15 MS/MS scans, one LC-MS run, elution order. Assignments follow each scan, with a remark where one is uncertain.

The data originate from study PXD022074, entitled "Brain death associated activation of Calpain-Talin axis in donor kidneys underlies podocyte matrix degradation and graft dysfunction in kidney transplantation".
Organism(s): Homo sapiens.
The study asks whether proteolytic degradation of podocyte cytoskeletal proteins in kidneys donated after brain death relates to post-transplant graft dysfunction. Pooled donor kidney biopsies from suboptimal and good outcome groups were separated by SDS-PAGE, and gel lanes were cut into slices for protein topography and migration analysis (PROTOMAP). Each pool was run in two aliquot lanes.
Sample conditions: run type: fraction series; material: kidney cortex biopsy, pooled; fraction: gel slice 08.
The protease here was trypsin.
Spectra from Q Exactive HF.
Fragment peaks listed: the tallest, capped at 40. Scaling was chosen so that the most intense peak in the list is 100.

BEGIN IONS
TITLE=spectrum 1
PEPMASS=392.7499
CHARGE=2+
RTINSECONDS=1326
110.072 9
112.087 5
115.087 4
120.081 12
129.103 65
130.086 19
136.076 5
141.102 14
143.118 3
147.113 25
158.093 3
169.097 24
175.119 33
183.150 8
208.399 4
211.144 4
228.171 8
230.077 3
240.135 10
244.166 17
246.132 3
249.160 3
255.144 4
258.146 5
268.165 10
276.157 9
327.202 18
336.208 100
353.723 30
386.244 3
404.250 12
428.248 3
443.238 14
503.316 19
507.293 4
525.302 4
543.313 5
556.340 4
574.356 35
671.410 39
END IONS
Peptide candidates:
#1 IPAVKEK, high, 98%
Observed mass: 783.485 Da
Peak labels: y6++ = 336.208, y1-H2O = 129.103, y6 = 671.410, y5 = 574.356, y1 = 147.113, internal-PA = 169.097, y4 = 503.316, y1-NH3 = 130.086, y6-H2O++ = 327.202, internal-PA-CO = 141.102, y3 = 404.250, internal-PAV = 268.165, y2 = 276.157, internal-VK = 228.171, a2 = 183.150, y2-H2O = 258.146, y5-H2O = 556.340, internal-PAVKE = 525.302, b2 = 211.144, y3-H2O = 386.244, internal-AVKE = 428.248

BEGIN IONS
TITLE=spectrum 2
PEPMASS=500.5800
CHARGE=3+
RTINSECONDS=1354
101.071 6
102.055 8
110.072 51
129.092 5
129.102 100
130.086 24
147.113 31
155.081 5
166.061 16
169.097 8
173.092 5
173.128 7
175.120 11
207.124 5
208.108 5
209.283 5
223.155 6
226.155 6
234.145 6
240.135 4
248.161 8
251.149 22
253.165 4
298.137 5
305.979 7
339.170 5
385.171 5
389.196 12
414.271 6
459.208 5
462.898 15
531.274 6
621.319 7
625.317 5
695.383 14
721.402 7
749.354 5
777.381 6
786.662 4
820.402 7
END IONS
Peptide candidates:
#1 EAKEQHPDMSVTK, low, 55%
Observed mass: 1498.718 Da
Peak labels: y1-H2O = 129.102, immonium H = 110.072, y1 = 147.113, y1-NH3 = 130.086, y7++ = 389.196, y2 = 248.161, a1 = 102.055, b7 = 820.402, immonium Q = 101.071, y7 = 777.381, b8-H2O++ = 459.208, a2 = 173.092

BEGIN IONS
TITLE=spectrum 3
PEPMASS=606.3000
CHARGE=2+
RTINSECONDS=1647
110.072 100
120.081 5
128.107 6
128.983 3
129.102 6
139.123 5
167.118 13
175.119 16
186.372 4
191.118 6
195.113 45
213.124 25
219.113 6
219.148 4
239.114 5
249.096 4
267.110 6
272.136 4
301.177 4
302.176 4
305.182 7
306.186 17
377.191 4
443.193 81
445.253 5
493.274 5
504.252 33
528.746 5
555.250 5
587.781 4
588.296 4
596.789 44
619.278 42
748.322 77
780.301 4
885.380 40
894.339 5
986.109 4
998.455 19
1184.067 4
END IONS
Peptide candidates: unidentified
Observed mass: 1210.585 Da

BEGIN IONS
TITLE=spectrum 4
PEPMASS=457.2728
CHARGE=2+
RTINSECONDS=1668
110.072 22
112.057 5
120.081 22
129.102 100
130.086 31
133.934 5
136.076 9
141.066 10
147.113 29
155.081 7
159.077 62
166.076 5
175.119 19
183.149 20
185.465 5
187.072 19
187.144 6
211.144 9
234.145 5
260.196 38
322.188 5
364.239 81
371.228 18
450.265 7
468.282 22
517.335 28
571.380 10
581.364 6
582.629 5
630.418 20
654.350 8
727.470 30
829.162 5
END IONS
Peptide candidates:
#1 DAPLKEIK, fairly high, 90%
Observed mass: 912.531 Da
Peak labels: y1-H2O = 129.102, y6++ = 364.239, a2 = 159.077, y2 = 260.196, y1-NH3 = 130.086, y6 = 727.470, y1 = 147.113, y4 = 517.335, internal-PLKE = 468.282, internal-PL-CO = 183.149, y5 = 630.418, b2 = 187.072, y3-H2O = 371.228, internal-PL = 211.144, b6 = 654.350, internal-PLKEI = 581.364

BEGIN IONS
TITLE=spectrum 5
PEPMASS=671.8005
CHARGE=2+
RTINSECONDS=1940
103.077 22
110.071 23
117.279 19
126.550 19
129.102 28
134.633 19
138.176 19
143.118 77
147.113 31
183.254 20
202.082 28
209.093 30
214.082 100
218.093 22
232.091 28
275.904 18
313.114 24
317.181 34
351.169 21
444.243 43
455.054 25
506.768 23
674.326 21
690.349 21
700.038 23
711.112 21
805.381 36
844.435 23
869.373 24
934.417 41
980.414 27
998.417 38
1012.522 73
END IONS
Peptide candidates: unassigned
Observed mass: 1341.586 Da

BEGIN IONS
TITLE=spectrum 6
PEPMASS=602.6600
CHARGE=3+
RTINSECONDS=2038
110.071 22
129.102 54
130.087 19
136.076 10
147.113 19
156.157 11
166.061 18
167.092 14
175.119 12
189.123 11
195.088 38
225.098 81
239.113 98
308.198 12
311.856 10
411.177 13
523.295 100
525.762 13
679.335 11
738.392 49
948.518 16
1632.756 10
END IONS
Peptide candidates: unknown
Observed mass: 1804.958 Da

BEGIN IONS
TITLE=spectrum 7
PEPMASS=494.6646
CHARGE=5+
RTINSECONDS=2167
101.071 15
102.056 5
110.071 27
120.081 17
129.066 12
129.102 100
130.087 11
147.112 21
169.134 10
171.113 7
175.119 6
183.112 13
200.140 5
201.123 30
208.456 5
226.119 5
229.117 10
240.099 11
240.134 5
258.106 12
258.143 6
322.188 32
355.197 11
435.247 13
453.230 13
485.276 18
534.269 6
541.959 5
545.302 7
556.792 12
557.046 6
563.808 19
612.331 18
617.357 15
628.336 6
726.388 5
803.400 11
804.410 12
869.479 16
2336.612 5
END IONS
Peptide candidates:
#1 VEQVKFDATSMHVKPQVAAQQK, fairly high, 90%
Observed mass: 2468.287 Da
Peak labels: y1-H2O = 129.102, a2 = 201.123, immonium H = 110.071, y1 = 147.112, immonium F = 120.081, y8 = 869.479, y11++ = 617.357, immonium Q = 101.071, y8++ = 435.247, y1-NH3 = 130.087, b2 = 229.117, y5 = 545.302, y2-NH3 = 258.143, b14+++ = 534.269, y15+++ = 541.959, immonium E = 102.056, y13++ = 726.388

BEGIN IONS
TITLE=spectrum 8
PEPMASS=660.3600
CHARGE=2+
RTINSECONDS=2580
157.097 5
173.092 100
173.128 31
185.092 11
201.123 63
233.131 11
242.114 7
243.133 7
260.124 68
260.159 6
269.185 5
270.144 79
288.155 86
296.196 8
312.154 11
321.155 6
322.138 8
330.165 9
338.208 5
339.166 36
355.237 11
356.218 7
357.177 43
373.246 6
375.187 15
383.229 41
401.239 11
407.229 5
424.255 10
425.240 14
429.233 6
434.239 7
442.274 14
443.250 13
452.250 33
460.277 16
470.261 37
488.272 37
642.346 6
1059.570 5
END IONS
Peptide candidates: not identified
Observed mass: 1318.705 Da

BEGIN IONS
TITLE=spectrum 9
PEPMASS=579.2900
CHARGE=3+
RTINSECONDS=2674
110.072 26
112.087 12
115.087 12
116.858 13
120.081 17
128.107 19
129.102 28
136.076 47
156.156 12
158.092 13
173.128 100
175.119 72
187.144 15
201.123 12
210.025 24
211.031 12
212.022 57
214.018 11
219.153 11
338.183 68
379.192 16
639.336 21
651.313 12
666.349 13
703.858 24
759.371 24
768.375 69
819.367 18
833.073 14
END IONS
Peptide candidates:
#1 SLEELRLEDYQANR, medium, 80%
Observed mass: 1734.848 Da
Peak labels: a2 = 173.128, y1 = 175.119, y12++ = 768.375, immonium Y = 136.076, y12-H2O++ = 759.371, y11++ = 703.858, y10++ = 639.336, y1-NH3 = 158.092, immonium R-NH3 = 112.087, y5 = 651.313, b2 = 201.123

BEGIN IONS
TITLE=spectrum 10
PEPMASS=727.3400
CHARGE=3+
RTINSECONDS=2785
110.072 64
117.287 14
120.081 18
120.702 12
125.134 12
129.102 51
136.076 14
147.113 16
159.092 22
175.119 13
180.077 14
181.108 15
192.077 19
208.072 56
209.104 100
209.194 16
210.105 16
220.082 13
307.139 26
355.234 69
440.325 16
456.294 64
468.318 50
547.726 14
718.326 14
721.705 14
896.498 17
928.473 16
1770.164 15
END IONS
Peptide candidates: unidentified
Observed mass: 2178.998 Da

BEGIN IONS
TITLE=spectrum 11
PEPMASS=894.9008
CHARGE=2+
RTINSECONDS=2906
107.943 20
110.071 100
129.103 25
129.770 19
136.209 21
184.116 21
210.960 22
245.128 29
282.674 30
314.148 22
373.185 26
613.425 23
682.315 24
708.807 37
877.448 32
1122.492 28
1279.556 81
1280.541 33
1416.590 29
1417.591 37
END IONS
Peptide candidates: unidentified
Observed mass: 1787.787 Da

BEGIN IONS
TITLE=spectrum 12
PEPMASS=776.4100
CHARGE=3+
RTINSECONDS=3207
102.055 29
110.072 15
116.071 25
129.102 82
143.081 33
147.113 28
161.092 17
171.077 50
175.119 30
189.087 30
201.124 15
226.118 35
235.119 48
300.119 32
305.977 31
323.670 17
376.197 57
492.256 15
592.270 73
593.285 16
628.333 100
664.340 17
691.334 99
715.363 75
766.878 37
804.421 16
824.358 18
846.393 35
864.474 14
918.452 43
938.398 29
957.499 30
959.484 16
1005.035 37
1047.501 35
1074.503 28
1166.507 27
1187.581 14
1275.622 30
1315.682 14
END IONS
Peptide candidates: none found
Observed mass: 2326.208 Da
Seems to contain ions of: HPSAVTAC(cam)NLDLENLVTDSNR (3+, m/z 776.04): y1 = 175.119, b2 = 235.119, b5 = 492.256, y5 = 592.270, b7 = 664.340, y6 = 691.334, y7 = 804.421, y9 = 1047.501, y11 = 1275.622

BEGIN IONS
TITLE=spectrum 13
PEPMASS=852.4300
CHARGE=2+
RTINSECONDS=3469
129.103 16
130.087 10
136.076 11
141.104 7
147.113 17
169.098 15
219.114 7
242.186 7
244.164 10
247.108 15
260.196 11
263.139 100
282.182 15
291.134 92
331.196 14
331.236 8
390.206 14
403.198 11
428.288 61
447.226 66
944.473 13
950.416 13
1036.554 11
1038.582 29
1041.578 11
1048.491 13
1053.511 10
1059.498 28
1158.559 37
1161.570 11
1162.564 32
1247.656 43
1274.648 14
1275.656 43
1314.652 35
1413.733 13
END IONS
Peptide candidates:
#1 KNWNIWQIQDSSGK, medium, 70%
Observed mass: 1702.845 Da
Peak labels: y11 = 1275.656, y1 = 147.113, y1-H2O = 129.103, y9 = 1048.491, y10 = 1161.570, y1-NH3 = 130.087

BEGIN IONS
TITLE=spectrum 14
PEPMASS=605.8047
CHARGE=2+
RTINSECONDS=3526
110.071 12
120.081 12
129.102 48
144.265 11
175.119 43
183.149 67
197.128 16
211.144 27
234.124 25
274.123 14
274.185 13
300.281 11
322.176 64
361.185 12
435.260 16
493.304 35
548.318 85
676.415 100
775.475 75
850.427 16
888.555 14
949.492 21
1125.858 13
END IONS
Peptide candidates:
#1 NFVFWQDVR, medium, 75%
Observed mass: 1209.595 Da
Peak labels: y1 = 175.119, a2 = 234.124, y7 = 949.492, y6 = 850.427, y2 = 274.185, b3 = 361.185, immonium F = 120.081

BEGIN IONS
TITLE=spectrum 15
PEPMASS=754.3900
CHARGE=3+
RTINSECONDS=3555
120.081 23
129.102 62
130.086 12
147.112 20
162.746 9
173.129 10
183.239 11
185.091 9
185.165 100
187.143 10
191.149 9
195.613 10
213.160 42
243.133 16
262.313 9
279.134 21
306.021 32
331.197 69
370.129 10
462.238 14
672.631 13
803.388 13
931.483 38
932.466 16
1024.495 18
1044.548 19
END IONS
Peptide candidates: no peptide assigned
Observed mass: 2260.148 Da